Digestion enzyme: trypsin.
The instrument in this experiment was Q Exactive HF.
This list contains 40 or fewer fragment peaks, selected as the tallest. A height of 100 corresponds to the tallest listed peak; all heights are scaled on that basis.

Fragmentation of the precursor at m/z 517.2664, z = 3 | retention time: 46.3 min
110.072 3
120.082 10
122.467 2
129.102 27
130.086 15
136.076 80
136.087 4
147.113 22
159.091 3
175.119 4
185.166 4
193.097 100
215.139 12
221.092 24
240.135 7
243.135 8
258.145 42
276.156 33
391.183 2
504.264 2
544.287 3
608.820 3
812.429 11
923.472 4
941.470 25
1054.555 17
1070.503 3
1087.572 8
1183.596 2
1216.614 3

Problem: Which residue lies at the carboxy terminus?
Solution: K = lysine.

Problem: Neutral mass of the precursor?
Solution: 1548.777 Da, calculated as (m/z − 1.00728) × 3.

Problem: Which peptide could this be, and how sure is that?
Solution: GYIEGQLRELDEK (99%)

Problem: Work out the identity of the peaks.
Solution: 147.113 -> y1 | 276.156 -> y2 | 391.183 -> y3 | 504.264 -> y4 | 1087.572 -> y9 | 544.287 -> y9++ | 1216.614 -> y10 | 608.820 -> y10++ | 221.092 -> b2 | 129.102 -> y1-H2O | 130.086 -> y1-NH3 | 258.145 -> y2-H2O | 193.097 -> a2 | 215.139 -> internal-IE-CO | 243.135 -> internal-IE | 136.076 -> immonium Y

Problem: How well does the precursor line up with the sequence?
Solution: Referenced to the computed m/z of 517.2667, the error is -0.7 ppm.

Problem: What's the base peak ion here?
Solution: The identity of the m/z 193.097 peak is a2: the first 2 residues (GY), charge 1+, minus CO.

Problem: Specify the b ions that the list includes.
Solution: b2.